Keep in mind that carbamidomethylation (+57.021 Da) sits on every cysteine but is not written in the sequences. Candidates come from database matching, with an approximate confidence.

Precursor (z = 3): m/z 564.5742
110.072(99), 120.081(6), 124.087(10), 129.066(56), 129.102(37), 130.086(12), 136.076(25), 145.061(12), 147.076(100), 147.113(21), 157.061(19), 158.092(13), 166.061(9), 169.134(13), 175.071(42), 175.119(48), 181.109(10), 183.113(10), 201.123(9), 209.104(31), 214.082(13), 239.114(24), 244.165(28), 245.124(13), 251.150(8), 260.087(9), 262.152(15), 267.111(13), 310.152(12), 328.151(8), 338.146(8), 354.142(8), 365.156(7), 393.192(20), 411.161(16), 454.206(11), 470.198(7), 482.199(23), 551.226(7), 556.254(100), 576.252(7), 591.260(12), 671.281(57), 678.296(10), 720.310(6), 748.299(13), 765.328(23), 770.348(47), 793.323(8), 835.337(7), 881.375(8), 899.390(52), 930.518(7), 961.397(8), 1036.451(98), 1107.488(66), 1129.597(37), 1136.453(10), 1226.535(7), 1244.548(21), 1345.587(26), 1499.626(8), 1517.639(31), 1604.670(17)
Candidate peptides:
- SSGDTHAHEVDYMSR (0.99)
Modified residues: none
Molecular formula: C68H102N22O27S
Calculated mass: 1690.7005 Da
Precursor mass error: +0.1 ppm
Backbone bonds with an ion: 13 of 14
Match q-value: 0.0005
Neutral mass: 1690.701 Da
Residues the ladder does not order: G3-D4
Ion assignments:
110.072(99) "immonium H", 120.081(6) "unassigned", 124.087(10) "unassigned", 129.066(56) "unassigned", 129.102(37) "unassigned", 130.086(12) "unassigned", 136.076(25) "immonium Y", 145.061(12) "internal-SG", 147.076(100) "a2", 147.113(21) "unassigned", 157.061(19) "b2-H2O", 158.092(13) "y1-NH3", 166.061(9) "unassigned", 169.134(13) "unassigned", 175.071(42) "b2", 175.119(48) "y1", 181.109(10) "internal-HA-CO", 183.113(10) "unassigned", 201.123(9) "unassigned", 209.104(31) "internal-HA", 214.082(13) "b3-H2O", 239.114(24) "internal-TH", 244.165(28) "unassigned", 245.124(13) "y2-NH3", 251.150(8) "unassigned", 260.087(9) "internal-SGD", 262.152(15) "y2", 267.111(13) "unassigned", 310.152(12) "internal-THA", 328.151(8) "unassigned", 338.146(8) "internal-AHE", 354.142(8) "internal-DTH", 365.156(7) "unassigned", 393.192(20) "y3", 411.161(16) "internal-GDTH", 454.206(11) "unassigned", 470.198(7) "unassigned", 482.199(23) "unassigned", 551.226(7) "unassigned", 556.254(100) "y4", 576.252(7) "unassigned", 591.260(12) "unassigned", 671.281(57) "y5", 678.296(10) "unassigned", 720.310(6) "unassigned", 748.299(13) "unassigned", 765.328(23) "a8", 770.348(47) "y6", 793.323(8) "b8", 835.337(7) "unassigned", 881.375(8) "y7-H2O", 899.390(52) "y7", 930.518(7) "unassigned", 961.397(8) "unassigned", 1036.451(98) "y8", 1107.488(66) "y9", 1129.597(37) "unassigned", 1136.453(10) "b11", 1226.535(7) "y10-H2O", 1244.548(21) "y10", 1345.587(26) "y11", 1499.626(8) "y13-H2O", 1517.639(31) "y13", 1604.670(17) "y14"

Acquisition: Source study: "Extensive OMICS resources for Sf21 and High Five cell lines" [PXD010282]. The study covers Spodoptera frugiperda and Trichoplusia ni. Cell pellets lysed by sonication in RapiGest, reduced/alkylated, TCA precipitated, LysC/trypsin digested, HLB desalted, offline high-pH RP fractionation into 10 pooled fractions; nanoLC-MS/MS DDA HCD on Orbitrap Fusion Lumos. Experimental condition: strain: Sf21; material: cells; extract: tryptic peptides, high pH reversed-phase prefractionated; method: MaxQuant Andromeda peak list, HCD FTMS. Enzyme used for proteolysis: trypsin. Processing: isotope clusters collapsed and converted to charge 1; other peaks left as measured.